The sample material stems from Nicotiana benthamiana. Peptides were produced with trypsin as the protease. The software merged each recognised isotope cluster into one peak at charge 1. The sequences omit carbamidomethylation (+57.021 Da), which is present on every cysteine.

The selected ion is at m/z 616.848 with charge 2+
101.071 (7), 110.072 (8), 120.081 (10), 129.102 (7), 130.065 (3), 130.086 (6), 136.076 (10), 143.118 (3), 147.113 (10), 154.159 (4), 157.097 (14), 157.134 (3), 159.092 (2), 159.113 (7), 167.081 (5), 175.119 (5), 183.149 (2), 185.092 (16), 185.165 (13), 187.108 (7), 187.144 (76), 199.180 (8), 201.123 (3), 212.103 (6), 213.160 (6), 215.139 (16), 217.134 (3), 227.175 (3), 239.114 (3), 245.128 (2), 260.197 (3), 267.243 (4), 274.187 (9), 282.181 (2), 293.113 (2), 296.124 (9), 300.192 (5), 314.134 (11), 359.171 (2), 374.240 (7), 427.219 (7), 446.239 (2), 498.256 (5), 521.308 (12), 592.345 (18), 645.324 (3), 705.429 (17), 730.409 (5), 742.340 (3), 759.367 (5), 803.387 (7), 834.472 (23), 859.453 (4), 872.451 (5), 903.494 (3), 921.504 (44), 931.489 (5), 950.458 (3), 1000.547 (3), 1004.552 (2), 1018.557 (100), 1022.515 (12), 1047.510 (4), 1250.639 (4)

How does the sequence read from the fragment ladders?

The neutral mass is 1231.681 Da for the 2+ precursor at m/z 616.848.

The y-ion series, read from the C-terminus, with a start of 19.018 (water plus a proton):
y1 147.113: +128.095 = K
y2 260.197: +113.084 = L/I
y3 374.240: +114.043 = N
y4 521.308: +147.068 = F
y5 592.345: +71.037 = A
y6 705.429: +113.084 = L/I
y7 834.472: +129.043 = E
y8 921.504: +87.032 = S
y9 1018.557: +97.053 = P
How far from the last y ion to MH+? 214.13 = maybe L/I + T; order not shown

Stepping through the b ions from the N-terminus, beginning from a proton (1.007):
b2 215.139: +214.132 = maybe L/I + T; order not shown
b 859.453: +644.314 = a gap, left open
The whole peptide (MH+ - H2O) lies 355.23 above the last b ion, matching a gap, left open

The steps fix {214.132}PSELAFNLK, where a mass stands for residues that they leave open. Leu and Ile weigh the same, so both are written L.

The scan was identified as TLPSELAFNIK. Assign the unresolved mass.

The gap of 214.132 is TL, calculated 214.132.
Total: 1231.681 Da calculated, 1231.681 Da from the precursor.

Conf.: near certain
Ions assigned:
- 120.081: imm. F
- 129.102: y1-H2O+
- 130.086: y1-NH3+
- 147.113: y1+
- 157.097: int PS-CO
- 167.081: int PS-H2O
- 185.092: int PS
- 187.144: a2+
- 215.139: b2+
- 260.197: y2+
- 296.124: int PSE-H2O
- 314.134: int PSE
- 374.240: y3+
- 427.219: int LPSE
- 446.239: int LAFN
- 498.256: int PSELA
- 521.308: y4+
- 592.345: y5+
- 645.324: int PSELAF
- 705.429: y6+
- 834.472: y7+
- 859.453: b8+
- 903.494: y8-H2O+
- 921.504: y8+
- 1000.547: y9-H2O+
- 1018.557: y9+